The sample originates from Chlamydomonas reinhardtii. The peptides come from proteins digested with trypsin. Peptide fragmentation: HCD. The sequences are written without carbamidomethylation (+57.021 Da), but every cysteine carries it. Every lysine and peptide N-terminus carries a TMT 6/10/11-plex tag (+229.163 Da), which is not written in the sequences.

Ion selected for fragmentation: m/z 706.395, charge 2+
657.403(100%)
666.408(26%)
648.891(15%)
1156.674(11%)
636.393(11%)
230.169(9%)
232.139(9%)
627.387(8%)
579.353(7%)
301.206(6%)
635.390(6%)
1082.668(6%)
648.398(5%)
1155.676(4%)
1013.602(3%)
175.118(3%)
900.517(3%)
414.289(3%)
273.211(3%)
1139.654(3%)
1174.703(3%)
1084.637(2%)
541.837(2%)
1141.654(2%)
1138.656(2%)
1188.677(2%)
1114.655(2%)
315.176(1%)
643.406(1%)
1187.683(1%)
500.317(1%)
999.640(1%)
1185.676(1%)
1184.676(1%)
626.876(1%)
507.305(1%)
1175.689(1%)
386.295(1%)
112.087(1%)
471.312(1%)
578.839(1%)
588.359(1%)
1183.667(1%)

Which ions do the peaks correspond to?
112.087 is imm. R-NH3, 175.118 is y1, 230.169 is whole tag, 232.139 is y2, 273.211 is a1, 301.206 is b1, 315.176 is y3-H3PO4, 386.295 is a2, 414.289 is b2, 471.312 is b3, 500.317 is b6 2+, 507.305 is y8-H3PO4 2+, 541.837 is b7-H3PO4 2+, 657.403 is p-H3PO4 2+, 900.517 is y7-H3PO4, 999.640 is b6, 1013.602 is y8-H3PO4, 1082.668 is b7-H3PO4

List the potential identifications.
ALGGKNT[Phospho]GR
Confidence: almost certain
Other candidates: nothing close

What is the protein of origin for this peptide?
Tektin (CHLREDRAFT_24358, A8J8F6), residues 18 to 26.